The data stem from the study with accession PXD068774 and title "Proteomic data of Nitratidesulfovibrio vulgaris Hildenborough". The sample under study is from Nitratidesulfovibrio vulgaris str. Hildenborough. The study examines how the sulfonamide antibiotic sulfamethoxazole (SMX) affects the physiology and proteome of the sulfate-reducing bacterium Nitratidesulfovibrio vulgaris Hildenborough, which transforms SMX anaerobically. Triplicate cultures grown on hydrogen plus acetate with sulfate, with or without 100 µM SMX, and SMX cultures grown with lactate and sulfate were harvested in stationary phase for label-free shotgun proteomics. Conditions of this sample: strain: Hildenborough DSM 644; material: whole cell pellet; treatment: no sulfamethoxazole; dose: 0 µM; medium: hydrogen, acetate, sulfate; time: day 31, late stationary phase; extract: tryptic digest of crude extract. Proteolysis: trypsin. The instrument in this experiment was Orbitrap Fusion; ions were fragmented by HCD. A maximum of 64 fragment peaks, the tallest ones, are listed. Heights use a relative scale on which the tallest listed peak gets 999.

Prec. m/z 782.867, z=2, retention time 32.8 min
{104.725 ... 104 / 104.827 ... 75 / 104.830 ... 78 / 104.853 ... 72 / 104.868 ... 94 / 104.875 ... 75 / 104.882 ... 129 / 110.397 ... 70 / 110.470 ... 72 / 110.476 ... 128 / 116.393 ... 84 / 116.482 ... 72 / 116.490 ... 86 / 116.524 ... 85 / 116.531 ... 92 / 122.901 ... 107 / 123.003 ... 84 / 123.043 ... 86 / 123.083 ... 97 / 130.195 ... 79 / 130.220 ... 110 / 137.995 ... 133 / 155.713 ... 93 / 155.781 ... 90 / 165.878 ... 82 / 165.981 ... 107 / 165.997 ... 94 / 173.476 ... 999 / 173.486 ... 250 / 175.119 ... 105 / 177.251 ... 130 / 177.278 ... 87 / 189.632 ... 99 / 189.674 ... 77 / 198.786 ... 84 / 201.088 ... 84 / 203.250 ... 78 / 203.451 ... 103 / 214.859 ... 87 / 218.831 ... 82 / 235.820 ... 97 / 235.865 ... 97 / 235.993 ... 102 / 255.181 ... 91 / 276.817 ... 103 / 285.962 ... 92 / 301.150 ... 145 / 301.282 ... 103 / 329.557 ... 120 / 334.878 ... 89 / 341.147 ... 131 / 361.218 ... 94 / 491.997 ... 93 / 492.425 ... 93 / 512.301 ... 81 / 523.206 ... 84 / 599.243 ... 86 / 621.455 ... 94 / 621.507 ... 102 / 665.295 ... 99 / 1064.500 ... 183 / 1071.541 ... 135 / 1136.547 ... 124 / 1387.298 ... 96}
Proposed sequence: EASAAASAQLEDM(+15.99)VR
Reliability: fairly high
Modified residues: oxidation on M13
Bond coverage: 4 of 14
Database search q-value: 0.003
Protein: Ferrous iron transport protein B (feoB, Q728N2)
Protein's organism: Nitratidesulfovibrio vulgaris
Ions assigned:
175.119,y1
201.088,b2
341.147,b4-18
665.295,y5
1064.500,y9
1071.541,y10-64